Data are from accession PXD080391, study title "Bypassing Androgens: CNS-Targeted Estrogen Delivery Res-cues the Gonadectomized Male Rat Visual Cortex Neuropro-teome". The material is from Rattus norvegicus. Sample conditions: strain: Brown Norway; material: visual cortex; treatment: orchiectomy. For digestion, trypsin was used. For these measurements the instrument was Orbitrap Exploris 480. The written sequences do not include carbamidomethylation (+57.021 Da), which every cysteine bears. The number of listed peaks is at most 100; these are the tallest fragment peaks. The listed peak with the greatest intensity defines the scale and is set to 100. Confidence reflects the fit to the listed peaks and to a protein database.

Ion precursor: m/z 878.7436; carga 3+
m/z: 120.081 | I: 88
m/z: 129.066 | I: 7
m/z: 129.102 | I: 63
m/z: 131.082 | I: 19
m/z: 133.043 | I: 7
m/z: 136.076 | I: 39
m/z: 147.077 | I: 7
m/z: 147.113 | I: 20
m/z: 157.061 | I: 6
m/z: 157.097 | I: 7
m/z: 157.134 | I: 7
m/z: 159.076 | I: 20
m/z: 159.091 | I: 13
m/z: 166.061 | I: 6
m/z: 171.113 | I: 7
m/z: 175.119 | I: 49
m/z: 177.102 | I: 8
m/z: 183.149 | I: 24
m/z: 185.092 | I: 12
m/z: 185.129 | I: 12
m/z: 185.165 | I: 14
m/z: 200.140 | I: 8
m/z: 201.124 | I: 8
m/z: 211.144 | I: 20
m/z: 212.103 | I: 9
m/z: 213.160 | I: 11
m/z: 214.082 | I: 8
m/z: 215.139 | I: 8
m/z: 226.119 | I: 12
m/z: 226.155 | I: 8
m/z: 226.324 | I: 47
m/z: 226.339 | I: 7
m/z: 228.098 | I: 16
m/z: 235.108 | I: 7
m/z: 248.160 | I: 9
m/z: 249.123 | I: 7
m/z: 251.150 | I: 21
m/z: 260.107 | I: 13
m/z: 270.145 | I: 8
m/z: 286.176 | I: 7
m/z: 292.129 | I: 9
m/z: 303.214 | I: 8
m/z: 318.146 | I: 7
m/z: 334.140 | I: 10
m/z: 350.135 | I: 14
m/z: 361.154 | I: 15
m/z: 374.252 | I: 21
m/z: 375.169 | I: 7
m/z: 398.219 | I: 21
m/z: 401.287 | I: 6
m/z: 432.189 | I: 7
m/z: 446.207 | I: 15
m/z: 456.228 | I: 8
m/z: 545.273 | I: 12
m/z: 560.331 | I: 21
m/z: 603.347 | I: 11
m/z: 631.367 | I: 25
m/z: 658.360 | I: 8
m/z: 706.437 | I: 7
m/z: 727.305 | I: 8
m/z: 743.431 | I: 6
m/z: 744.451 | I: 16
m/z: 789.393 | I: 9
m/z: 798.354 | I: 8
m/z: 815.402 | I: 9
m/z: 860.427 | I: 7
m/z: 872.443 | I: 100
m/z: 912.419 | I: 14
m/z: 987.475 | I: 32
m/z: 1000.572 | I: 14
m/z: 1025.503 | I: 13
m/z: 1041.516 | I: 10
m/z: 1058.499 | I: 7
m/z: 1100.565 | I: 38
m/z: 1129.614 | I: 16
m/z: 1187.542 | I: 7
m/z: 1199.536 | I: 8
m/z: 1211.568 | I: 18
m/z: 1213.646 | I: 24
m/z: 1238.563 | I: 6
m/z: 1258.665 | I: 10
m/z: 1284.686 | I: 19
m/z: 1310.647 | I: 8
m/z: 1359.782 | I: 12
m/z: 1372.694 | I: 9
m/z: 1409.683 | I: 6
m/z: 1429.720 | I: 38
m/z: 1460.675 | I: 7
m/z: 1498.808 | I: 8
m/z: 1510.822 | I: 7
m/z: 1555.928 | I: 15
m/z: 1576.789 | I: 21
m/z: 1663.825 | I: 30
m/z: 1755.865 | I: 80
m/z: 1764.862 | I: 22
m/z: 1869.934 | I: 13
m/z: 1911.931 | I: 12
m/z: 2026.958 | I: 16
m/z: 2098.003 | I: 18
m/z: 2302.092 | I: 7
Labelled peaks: immonium F at 120.081, y1 at 175.119, y12 at 1429.720, y14 at 1663.825, y5 at 631.367, y15 at 1764.862, y4 at 560.331, y13 at 1576.789, y3 at 374.252, b2 at 159.076, a2 at 131.082, y18 at 2098.003, y9 at 1129.614, y17 at 2026.958, b3-H2O at 228.098, y6 at 744.451, y8 at 1000.572, immonium W at 159.091, y16 at 1911.931, y10 at 1258.665, internal FAD at 334.140, y11 at 1372.694, internal SGF at 292.129, y2 at 303.214, y20 at 2302.092
Likeliest peptide: ASSSGFADFTSFGNEEQQLAWAKR
Reliability: 0.99
Mods: none
Elemental formula: C116H168N32O39
Monoisotopic mass: 2633.2146 Da
Error: -2.2 ppm
Intensity explained: 32%
Bond coverage: 19 of 23
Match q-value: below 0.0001
Protein: Epidermal growth factor receptor substrate 15-like 1 (Eps15l1, A0A8I6A726)
Location: 868-891
Observed mass: 2633.209 Da